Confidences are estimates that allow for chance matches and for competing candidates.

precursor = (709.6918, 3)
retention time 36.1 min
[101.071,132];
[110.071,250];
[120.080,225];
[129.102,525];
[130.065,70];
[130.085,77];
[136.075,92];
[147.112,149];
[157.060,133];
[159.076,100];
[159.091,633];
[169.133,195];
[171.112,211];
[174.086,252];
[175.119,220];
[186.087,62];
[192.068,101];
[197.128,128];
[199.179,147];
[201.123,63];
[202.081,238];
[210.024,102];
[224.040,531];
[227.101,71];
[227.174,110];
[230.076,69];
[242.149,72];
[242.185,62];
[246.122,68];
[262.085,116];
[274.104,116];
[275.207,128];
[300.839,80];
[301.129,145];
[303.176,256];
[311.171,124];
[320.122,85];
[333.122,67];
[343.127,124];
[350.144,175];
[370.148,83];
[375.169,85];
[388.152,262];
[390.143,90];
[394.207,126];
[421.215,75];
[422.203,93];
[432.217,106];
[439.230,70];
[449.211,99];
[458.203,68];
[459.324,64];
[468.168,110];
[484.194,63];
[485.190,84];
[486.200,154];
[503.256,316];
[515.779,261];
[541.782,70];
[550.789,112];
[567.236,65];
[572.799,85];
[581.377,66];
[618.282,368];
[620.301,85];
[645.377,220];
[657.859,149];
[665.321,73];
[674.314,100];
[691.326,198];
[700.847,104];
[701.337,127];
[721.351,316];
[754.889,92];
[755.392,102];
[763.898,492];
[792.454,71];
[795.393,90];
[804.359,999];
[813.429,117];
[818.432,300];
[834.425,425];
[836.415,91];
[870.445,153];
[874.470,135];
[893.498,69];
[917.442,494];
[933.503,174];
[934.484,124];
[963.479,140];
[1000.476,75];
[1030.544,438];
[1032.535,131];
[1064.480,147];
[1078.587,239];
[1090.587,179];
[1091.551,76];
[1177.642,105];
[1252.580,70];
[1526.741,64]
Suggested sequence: NSWNVPDHVGQTGFEALKK
P(correct): 99%
Close rivals: none
PTMs: none
Mass error: -0.4 ppm
Measured neutral mass: 2126.054 Da
Order not fixed by the main ion series: N1-S2, P6-D7, G10-Q11, G13-E15, A16-L17
What each peak is: 159.091 (immonium W); 129.102 (y1-H2O); 763.898 (y14^2); 388.152 (b3); 174.086 (a2); 110.071 (immonium H); 1078.587 (y10); 202.081 (b2); 120.080 (immonium F); 350.144 (internal PDH); 870.445 (y16^2); 657.859 (y12^2); 147.112 (y1); 963.479 (y17^2); 101.071 (immonium Q); 275.207 (y2); 311.171 (internal NVP); 813.429 (y15^2); 1177.642 (y11); 755.392 (y14-NH3^2); 449.211 (internal VPDH); 754.889 (y14-H2O^2); 370.148 (b3-H2O); 130.085 (y1-NH3); 792.454 (y7); 893.498 (y8); 459.324 (y4); 484.194 (b4-H2O)

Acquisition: Proteolysis: trypsin. Instrument of acquisition: Q Exactive HF.